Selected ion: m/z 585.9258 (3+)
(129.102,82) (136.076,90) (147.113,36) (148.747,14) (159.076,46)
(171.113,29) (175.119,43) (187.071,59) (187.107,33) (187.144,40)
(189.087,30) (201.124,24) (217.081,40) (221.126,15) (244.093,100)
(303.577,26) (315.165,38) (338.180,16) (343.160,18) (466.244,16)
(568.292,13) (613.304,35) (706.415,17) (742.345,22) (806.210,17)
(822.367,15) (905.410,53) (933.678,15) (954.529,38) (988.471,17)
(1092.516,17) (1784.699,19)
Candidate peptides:
1. DAGVPTYM(ox)YEFQYR [high, 98%]
Formula: C80H110N18O25S
Theoretical neutral mass: 1754.7610 Da
Precursor error: -3.1 ppm
Matched intensity: 50%
Bonds covered: 9 of 13
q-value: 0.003
Source protein: Carboxylic ester hydrolase (BREH1, F6RL89)
Protein positions: 439-452
Measured neutral mass: 1754.756 Da
Fragment annotation: 175.119 is y1, 338.180 is y2, 466.244 is y3, 613.304 is y4, 742.345 is y5, 905.410 is y6, 187.071 is b2, 244.093 is b3, 343.160 is b4, 159.076 is a2, 315.165 is a4, 136.076 is Imm-Y

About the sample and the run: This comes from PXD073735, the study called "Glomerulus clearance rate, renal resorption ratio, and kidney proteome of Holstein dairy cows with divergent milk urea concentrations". The sample derives from Bos taurus. Recorded for this sample: strain: German Holstein; material: kidney cortex and medulla; medium: total mixed ration, 15% crude protein. Protease: trypsin. The instrument used was Q Exactive HF.